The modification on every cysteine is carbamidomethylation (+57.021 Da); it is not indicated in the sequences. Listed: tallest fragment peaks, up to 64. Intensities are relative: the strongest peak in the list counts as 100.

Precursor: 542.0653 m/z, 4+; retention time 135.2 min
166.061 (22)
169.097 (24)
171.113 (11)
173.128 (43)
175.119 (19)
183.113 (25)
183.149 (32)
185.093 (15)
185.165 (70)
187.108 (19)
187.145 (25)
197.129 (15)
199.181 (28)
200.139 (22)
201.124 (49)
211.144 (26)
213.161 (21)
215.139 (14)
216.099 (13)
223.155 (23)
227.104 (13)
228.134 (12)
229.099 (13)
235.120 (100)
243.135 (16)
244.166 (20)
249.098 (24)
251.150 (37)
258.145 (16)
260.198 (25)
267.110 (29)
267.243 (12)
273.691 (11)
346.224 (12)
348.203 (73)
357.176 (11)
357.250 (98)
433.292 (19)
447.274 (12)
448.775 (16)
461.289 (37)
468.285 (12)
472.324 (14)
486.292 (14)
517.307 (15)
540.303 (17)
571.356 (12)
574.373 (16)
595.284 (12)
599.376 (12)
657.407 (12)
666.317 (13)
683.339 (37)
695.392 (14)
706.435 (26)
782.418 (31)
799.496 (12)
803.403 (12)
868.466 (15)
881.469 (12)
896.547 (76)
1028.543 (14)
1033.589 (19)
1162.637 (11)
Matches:
* LPHIITTNIEHPSILEPLK (very high)
Mods: none
Chemical formula: C100H165N25O28
Precursor mass error: +3.0 ppm
Bond coverage: 13 of 18
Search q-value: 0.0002
From protein: Selenocysteine lyase (scly-1, Q19434)
Location: 95-113
Peak assignments: a2 183.149, b2 211.144, y2 260.198, b3 348.203, int(NIE) 357.176, y3 357.250, a4 433.292, y8^2+ 448.775, b4 461.289, y4-H2O 468.285, y4 486.292, y9^2+ 517.307, int(PSILE) 540.303, b5 574.373, y5 599.376, b6-H2O 657.407, y12^2+ 695.392, y7 799.496, y8 896.547, y10 1162.637

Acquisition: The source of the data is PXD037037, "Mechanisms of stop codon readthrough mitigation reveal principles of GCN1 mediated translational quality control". The study's record names Caenorhabditis elegans and Homo sapiens. The proteins were cleaved with trypsin. MS/MS on Q Exactive HF, fragmentation by HCD.